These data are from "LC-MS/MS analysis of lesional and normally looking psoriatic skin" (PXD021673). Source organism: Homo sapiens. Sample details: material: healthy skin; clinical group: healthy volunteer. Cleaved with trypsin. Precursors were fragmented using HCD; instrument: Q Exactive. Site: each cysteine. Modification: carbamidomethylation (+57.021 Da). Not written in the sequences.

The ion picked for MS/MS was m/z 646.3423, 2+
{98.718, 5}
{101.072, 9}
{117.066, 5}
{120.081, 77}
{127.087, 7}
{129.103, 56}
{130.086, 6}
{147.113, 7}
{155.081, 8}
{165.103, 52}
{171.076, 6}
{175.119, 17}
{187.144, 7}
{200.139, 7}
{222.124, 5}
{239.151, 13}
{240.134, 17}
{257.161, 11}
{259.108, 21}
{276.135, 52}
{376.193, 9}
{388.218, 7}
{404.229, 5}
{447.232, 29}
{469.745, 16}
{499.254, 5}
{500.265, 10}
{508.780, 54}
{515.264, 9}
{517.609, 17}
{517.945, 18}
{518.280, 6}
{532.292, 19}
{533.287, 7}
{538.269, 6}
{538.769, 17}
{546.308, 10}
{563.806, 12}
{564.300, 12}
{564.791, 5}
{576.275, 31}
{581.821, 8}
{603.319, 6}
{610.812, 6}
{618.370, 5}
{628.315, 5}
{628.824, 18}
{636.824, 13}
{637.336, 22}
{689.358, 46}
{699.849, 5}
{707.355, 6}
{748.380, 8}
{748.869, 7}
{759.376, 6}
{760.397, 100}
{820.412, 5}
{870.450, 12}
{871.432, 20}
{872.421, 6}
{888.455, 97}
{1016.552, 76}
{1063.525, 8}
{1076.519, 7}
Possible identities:
#1 FQKQALEASNR 99%
PTMs: none | Chemical formula: C55H90N18O18 | Monoisotopic mass: 1290.6680 Da | Precursor error: +1.5 ppm | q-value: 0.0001 | Protein: Desmoplakin (DSP, P15924) | Location: 1787-1797 | Organism: Homo sapiens | Precursor neutral mass: 1290.670 Da | Residues the ladder does not order: F1-Q2, S9-N10
Assigned peaks: imm Q = 101.072, imm F = 120.081, y1 = 175.119, QK internal = 257.161, b2-NH3 = 259.108, b2 = 276.135, y3 = 376.193, b3 = 404.229, y4 = 447.232, y9-NH3++ = 500.265, y9++ = 508.780, b4-NH3 = 515.264, b4 = 532.292, y10-H2O++ = 563.806, y10-NH3++ = 564.300, y5 = 576.275, b5 = 603.319, p-H2O++ = 637.336, y6 = 689.358, y7 = 760.397, y8-H2O = 870.450, y8-NH3 = 871.432, y8 = 888.455, y9 = 1016.552